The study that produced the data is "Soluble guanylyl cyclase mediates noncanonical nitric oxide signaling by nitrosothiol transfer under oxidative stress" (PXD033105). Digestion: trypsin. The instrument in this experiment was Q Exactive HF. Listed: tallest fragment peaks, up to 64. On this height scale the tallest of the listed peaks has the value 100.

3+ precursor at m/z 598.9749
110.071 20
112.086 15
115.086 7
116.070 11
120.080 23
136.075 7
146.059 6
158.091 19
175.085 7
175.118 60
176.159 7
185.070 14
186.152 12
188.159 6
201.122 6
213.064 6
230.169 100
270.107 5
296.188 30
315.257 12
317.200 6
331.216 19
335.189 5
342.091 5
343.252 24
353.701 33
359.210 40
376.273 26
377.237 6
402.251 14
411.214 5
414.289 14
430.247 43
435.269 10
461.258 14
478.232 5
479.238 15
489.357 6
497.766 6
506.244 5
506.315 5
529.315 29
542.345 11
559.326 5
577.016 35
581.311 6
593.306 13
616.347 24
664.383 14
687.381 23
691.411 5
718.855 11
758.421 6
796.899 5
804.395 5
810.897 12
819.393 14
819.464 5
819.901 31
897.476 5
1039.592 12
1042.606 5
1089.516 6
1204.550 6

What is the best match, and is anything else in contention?
- (tmt)-EAVSAASEDDIFRR - high, 99%

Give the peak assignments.
175.12 -> y1, 331.22 -> y2, 296.19 -> y4++, 353.70 -> y5++, 411.21 -> y6++, 718.86 -> y13++, 359.21 -> b1, 430.25 -> b2, 529.32 -> b3, 616.35 -> b4, 687.38 -> b5, 758.42 -> b6, 1089.52 -> b9, 1204.55 -> b10, 810.90 -> b13++, 158.09 -> y1-NH3, 461.26 -> y3-NH3, 804.40 -> y6-NH3, 402.25 -> a2, 112.09 -> imm. R-NH3, 120.08 -> imm. F, 230.17 -> tag ion

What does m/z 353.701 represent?
The annotation at m/z 353.701 is y5++, which stands for the last 5 residues (DIFRR), charge 2+.